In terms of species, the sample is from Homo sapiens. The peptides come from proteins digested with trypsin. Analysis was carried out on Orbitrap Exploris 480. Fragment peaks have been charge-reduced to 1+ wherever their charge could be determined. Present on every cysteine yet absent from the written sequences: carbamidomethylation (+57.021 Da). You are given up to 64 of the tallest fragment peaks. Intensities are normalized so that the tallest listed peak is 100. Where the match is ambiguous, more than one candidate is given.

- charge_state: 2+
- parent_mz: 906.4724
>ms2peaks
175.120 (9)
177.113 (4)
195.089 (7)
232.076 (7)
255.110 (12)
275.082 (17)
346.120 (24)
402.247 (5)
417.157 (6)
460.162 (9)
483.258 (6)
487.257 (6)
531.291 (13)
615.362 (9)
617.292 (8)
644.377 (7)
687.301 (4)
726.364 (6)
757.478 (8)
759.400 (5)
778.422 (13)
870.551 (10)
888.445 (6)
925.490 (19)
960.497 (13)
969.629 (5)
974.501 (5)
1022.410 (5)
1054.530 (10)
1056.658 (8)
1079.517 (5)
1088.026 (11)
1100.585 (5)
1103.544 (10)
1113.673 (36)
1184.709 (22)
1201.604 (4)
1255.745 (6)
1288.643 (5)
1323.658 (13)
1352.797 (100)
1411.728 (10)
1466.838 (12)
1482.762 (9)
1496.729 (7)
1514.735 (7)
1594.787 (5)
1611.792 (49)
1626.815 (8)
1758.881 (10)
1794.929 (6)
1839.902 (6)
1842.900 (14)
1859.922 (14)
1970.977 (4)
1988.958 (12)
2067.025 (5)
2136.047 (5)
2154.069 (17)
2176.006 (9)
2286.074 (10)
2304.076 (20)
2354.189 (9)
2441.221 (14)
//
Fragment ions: y1 = 175.120 | y3 = 402.247 | y4 = 531.291 | y5 = 644.377 | y7 = 870.551 | y9 = 1056.658 | y10 = 1113.673 | y11 = 1184.709 | y12 = 1255.745 | y13 = 1352.797 | y14 = 1466.838 | b2 = 275.082 | b3 = 346.120 | b4 = 460.162 | internal PAAGSV = 483.258
Candidates:
- [Carbamyl]-ACANPAAGSVILLENLR | high, 85%
Modified residues: carbamylation on the N-terminus; Bonds covered: 12 of 16; Protein match: Phosphoglycerate kinase 1 (PGK1, P00558); Taxon: Homo sapiens; Residues the ladder does not order: A1-C2, S9-V10, N15-L16